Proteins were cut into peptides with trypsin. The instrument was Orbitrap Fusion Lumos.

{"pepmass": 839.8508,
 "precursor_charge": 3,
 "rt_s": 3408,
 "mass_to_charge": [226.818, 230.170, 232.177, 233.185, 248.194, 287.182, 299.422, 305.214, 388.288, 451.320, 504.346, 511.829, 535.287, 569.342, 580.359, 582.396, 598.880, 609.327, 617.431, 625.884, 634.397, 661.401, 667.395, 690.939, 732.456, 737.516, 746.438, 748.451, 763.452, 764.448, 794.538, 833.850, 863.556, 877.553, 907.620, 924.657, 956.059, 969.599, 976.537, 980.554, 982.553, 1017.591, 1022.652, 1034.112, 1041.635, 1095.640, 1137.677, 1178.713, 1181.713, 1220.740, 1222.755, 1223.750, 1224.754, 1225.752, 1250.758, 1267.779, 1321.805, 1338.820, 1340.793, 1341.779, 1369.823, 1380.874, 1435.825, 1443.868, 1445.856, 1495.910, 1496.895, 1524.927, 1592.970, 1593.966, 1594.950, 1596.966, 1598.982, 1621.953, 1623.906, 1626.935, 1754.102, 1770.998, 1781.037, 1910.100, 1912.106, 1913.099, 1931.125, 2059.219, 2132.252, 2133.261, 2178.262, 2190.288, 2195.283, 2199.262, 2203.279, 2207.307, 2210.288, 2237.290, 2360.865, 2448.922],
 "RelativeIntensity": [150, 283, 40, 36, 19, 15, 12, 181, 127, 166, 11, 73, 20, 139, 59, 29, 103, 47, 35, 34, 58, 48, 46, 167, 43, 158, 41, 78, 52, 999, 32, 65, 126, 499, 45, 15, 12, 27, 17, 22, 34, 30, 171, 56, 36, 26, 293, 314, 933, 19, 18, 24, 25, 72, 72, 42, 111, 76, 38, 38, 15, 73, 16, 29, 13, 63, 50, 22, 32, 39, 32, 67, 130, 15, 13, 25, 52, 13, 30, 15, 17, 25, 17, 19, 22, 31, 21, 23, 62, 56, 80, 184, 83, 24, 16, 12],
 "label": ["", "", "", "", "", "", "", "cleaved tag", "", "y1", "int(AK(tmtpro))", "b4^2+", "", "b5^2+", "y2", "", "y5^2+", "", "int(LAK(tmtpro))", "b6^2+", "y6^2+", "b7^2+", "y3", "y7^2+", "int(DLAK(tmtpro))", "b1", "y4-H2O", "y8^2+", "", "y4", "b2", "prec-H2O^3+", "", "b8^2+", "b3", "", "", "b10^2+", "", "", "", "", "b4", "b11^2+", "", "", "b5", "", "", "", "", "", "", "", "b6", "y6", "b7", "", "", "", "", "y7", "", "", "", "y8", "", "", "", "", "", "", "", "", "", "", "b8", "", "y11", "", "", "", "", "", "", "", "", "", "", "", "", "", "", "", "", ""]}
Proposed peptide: (tmtpro)-K(tmtpro)GLDDLAK(tmtpro)PSEK(tmtpro)
How sure: 0.99
Mods: a TMTpro tag on the N-terminus, a TMTpro tag on K1, a TMTpro tag on K8 and a TMTpro tag on K12
Elemental formula: C88[13C]28H197N19[15N]8O32
Monoisotopic mass: 2516.5320 Da
Precursor mass error: -0.6 ppm
Backbone bonds with an ion: 11 of 11
Precursor neutral mass: 2516.531 Da